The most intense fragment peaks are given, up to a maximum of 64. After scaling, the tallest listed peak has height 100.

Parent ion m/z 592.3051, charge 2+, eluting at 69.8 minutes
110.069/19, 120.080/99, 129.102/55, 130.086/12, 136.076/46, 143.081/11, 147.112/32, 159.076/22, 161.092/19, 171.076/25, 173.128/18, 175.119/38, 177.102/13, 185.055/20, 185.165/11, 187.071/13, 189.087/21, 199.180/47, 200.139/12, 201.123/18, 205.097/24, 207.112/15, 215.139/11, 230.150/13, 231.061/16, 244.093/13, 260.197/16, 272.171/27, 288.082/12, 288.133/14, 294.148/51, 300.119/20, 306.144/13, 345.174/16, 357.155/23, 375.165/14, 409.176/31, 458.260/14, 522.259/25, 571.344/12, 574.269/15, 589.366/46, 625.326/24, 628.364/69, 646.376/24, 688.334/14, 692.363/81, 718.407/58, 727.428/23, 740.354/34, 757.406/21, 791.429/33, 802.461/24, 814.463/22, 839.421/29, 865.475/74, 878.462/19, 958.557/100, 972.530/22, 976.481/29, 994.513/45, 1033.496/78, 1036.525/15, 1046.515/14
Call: FGTSVGLLDM[+15.9949]K, probability 0.99
PTMs: oxidation on M10
Formula: C52H86N12O17S
Precursor error: +0.2 ppm
Explained intensity: 39%
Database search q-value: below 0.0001
What each peak is:
m/z 120.08: F immonium
m/z 129.10: y1-H2O
m/z 130.09: y1-NH3
m/z 147.11: y1
m/z 177.10: a2
m/z 205.10: b2
m/z 230.15: y2-CH4SO
m/z 288.13: b3-H2O
m/z 294.15: y2
m/z 306.14: b3
m/z 345.17: y3-CH4SO
m/z 375.17: b4-H2O
m/z 409.18: y3
m/z 458.26: y4-CH4SO
m/z 522.26: y4
m/z 571.34: y5-CH4SO
m/z 628.36: y6-CH4SO
m/z 692.36: y6
m/z 727.43: y7-CH4SO
m/z 791.43: y7
m/z 814.46: y8-CH4SO
m/z 878.46: y8
m/z 972.53: y10-CH4SO
m/z 1036.53: y10

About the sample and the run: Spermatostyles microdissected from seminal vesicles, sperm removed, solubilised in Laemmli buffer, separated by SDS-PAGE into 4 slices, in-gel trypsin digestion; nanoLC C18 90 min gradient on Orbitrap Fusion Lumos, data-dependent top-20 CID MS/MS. Sample details: organism: Cuerna striata; material: spermatostyles (pooled from several males); extract: SDS-PAGE gel slice, in-gel tryptic digest; fraction: gel slice 4. The digesting enzyme was trypsin. What were the spectra measured on? Orbitrap Fusion Lumos.